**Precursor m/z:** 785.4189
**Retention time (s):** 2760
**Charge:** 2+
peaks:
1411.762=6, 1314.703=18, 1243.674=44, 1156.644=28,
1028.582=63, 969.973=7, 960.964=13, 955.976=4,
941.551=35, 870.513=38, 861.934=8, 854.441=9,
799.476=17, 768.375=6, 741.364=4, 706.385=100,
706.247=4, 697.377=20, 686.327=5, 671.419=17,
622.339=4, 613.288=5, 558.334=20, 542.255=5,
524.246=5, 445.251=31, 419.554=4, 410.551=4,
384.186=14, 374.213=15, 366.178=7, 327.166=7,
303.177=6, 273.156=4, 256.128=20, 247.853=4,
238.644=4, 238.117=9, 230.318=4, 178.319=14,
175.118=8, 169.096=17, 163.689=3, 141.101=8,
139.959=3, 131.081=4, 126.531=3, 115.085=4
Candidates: {"SAPASQSAAQLIAAQR": 0.99}
Modifications: none
Chemical formula: C65H112N22O23
Calculated monoisotopic mass: 1568.8271 Da
Matched intensity: 82%
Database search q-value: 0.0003
Residues whose order the peaks leave open: S1-A2
Fragment matches:
* 706.39 = y14++
* 1028.58 = y10
* 1243.67 = y12
* 870.51 = y8
* 941.55 = y9
* 445.25 = y4
* 1156.64 = y11
* 697.38 = y14-H2O++
* 256.13 = b3
* 558.33 = y5
* 1314.70 = y13
* 799.48 = y7
* 671.42 = y6
* 169.10 = int. AP
* 374.21 = y3
* 384.19 = int. PASQ
* 238.12 = b3-H2O
* 175.12 = y1
* 141.10 = int. AP-CO
* 327.17 = b4
* 1411.76 = y14
* 303.18 = y2
* 524.25 = b6-H2O
* 542.26 = b6
* 131.08 = a2
* 622.34 = y12++

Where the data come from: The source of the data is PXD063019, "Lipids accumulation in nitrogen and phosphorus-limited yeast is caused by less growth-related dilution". Organisms in this study: Yarrowia lipolytica and Rhodotorula toruloides. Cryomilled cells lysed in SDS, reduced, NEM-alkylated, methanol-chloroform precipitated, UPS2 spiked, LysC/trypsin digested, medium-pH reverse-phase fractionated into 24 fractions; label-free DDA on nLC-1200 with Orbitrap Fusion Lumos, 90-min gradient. Conditions of this sample: strain: IFO0880; material: cells; method: label-free data-dependent acquisition, Orbitrap Fusion Lumos. Digestion: trypsin. Ion dissociation was performed by HCD.